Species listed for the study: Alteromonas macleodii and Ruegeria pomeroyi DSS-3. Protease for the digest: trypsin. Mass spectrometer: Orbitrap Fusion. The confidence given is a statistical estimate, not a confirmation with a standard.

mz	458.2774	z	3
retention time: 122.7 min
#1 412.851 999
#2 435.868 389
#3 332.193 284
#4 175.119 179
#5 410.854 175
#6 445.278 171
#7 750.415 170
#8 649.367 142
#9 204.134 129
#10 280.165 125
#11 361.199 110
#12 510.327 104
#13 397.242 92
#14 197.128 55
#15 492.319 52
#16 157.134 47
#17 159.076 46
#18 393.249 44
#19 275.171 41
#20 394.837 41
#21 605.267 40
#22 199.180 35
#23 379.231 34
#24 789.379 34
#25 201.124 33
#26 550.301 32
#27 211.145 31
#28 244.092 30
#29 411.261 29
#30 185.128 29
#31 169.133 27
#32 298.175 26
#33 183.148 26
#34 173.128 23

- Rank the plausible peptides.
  {"LPVTVITGFLGAGK": "high, 99%"}

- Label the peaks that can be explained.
  332.193: y4, 445.278: y5, 750.415: y8, 649.367: y7, 204.134: y2, 280.165: int(PVT-H2O), 510.327: b5, 397.242: int(PVTV), 492.319: b5-H2O, 393.249: b4-H2O, 275.171: y3, 211.145: b2, 411.261: b4, 298.175: int(PVT), 183.148: a2

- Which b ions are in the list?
  b2, b4 and b5.

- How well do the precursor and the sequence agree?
  We calculate m/z 458.2781, so the error is -1.6 ppm.

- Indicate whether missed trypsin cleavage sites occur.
  No site was missed.